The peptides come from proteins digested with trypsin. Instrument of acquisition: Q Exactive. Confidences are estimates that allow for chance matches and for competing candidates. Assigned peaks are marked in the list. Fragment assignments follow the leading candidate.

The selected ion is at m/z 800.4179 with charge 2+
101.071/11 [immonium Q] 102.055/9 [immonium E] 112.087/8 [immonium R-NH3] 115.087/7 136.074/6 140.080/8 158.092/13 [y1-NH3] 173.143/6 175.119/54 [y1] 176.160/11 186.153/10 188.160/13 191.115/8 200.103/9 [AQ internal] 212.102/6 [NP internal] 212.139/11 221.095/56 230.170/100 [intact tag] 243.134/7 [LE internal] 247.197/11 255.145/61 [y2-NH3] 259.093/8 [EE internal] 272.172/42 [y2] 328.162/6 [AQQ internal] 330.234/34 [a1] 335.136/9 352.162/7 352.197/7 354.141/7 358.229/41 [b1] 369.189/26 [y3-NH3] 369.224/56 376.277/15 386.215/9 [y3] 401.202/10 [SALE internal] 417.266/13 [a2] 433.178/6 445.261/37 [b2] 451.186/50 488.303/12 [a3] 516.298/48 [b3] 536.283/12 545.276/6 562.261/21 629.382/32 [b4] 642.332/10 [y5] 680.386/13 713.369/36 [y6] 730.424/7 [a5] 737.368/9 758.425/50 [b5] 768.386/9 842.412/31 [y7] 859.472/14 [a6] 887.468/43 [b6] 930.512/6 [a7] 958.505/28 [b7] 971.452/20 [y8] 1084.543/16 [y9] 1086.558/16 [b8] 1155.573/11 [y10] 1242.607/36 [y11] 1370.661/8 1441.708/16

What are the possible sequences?
(+229.16)-QSALEEAQQNPR (near certain)

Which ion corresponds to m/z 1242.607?
What appears at m/z 1242.607 is y11, namely the last 11 residues (SALEEAQQNPR), charge 1+.

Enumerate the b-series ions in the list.
b1, b2, b3, b4, b5, b6, b7 and b8.

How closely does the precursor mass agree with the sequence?
m/z (calc) = 800.4180; error = -0.2 ppm.

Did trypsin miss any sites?
There are none.